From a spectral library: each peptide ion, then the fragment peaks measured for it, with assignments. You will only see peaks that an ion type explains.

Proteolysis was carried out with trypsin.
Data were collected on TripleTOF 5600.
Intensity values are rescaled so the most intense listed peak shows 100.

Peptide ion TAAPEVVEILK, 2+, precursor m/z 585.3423
145.096  24 = a2+
173.093  32 = b2+
244.125  21 = b3+
326.171  24 = int. PEV
397.209  13 = int. APEV
425.240  13 = int. PEVV
463.788  38 = y8++
499.303  10 = y9++
502.324  8 = y4+
554.277  22 = int. PEVVE
601.387  23 = y5+
667.359  18 = int. PEVVEI
700.452  34 = y6+
811.498  6 = y7-H2O+
829.494  42 = y7+
926.552  100 = y8+
997.591  29 = y9+
Assignment confidence: 0.99

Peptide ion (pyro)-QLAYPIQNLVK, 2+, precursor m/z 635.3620
136.076  23 = imm(Y)
268.164  6 = a3+
453.245  11 = int. PIQN
459.220  9 = b4+
473.317  5 = y4+
566.325  18 = int. PIQNL
584.341  7 = y5-NH3+
601.374  12 = y5+
665.399  8 = int. PIQNLV
714.442  12 = y6+
811.503  100 = y7+
974.554  5 = y8+
Assignment confidence: 0.95

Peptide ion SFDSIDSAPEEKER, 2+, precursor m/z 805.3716
207.110  20 = a2+
235.110  23 = b2+
298.141  18 = int. APE
350.137  20 = b3+
419.152  20 = b4-H2O+
437.167  20 = b4+
770.361  16 = y6-NH3+
787.391  100 = y6+
858.432  27 = y7+
927.437  4 = y8-H2O+
945.457  57 = y8+
1060.489  55 = y9+
1155.564  4 = y10-H2O+
1173.573  16 = y10+
1260.614  18 = y11+
Assignment confidence: 0.99